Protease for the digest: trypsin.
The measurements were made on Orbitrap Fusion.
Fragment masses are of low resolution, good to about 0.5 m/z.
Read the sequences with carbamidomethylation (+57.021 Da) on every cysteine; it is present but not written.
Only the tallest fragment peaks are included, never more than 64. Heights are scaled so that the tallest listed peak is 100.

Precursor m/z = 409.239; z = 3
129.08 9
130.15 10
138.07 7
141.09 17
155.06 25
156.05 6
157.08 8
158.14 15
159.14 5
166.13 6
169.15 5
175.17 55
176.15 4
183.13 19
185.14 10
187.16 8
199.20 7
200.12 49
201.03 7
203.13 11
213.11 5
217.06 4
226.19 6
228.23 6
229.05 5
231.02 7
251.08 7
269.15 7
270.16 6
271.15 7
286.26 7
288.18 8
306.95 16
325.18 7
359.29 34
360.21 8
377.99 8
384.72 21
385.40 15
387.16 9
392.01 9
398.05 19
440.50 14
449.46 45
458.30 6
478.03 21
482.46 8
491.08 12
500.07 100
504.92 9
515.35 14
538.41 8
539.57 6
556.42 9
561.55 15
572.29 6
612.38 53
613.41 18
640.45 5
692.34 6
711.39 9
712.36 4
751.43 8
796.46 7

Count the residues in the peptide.
Residues: 11.

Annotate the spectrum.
{"175.17": "y1", "288.18": "y2", "359.29": "y3", "515.35": "y5", "612.38": "y6", "306.95": "y6++", "449.46": "y8++", "500.07": "y9++", "556.42": "y10++", "228.23": "b2", "711.39": "b6", "157.08": "y1-H2O", "158.14": "y1-NH3", "271.15": "y2-NH3", "200.12": "a2", "384.72": "y7++ or b7++", "751.43": "b7-NH3 or y7-NH3", "360.21": "y3 iso1", "613.41": "y6 iso1", "712.36": "b6 iso1"}

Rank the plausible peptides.
NLTERPGVALR
Estimated probability: 99%